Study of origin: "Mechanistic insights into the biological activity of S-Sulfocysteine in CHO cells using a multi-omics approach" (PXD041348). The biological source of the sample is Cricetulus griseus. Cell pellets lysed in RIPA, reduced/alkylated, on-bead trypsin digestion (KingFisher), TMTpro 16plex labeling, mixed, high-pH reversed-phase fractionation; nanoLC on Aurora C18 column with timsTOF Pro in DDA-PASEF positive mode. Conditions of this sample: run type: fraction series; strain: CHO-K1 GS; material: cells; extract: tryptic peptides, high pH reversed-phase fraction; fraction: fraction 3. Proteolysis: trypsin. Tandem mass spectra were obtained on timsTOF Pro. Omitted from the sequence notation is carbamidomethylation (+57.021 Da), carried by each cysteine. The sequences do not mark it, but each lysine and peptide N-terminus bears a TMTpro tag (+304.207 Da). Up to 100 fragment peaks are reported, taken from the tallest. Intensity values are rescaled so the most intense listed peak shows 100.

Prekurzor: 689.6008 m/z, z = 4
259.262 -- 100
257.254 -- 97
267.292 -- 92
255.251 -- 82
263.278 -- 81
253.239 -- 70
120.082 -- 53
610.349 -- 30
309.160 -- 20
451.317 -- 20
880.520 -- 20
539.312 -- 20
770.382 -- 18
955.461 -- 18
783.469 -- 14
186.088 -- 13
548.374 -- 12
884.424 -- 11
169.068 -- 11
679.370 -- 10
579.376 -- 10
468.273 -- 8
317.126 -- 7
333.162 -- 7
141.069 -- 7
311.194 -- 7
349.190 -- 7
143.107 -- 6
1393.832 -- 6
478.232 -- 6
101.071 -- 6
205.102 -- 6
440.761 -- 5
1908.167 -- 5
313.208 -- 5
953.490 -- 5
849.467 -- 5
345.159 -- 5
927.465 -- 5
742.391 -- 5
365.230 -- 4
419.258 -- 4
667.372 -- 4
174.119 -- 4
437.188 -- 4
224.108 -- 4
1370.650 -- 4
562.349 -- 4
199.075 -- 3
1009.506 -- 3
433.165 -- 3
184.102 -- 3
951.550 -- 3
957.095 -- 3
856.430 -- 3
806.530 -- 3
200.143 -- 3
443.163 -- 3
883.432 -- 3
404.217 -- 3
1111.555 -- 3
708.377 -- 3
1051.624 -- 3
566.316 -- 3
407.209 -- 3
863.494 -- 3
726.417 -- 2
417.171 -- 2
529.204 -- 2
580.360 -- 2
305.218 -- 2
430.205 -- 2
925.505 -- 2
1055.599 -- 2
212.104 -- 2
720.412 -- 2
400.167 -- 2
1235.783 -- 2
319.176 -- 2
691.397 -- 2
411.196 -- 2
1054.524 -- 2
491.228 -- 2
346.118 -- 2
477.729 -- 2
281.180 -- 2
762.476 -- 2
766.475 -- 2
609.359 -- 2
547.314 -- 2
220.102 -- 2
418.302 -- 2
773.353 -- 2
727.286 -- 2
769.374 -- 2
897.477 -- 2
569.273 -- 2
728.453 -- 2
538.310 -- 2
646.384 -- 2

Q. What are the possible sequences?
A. YAACNAVGQMATDFAPGFQK [very high]

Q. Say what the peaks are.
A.
120.082 imm(F)
610.349 b3
451.317 y1
880.520 y5
539.312 b2
770.382 b4
955.461 b6
783.469 y4
884.424 b5
579.376 y2
468.273 b1
317.126 GQM internal
101.071 imm(Q)
440.761 y5^2
927.465 y15-H2O^2
1370.650 b10
562.349 y2-NH3
951.550 y6
856.430 a5
1111.555 b8
863.494 y5-NH3
430.205 PGFQ internal
1054.524 b7
346.118 ACN internal

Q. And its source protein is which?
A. Importin-5 (Ipo5, A0A9J7F3T2), residues 389 to 408; number of other genes with the same peptide: 2.

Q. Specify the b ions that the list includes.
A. b1, b2, b3, b4, b5, b6, b7, b8 and b10.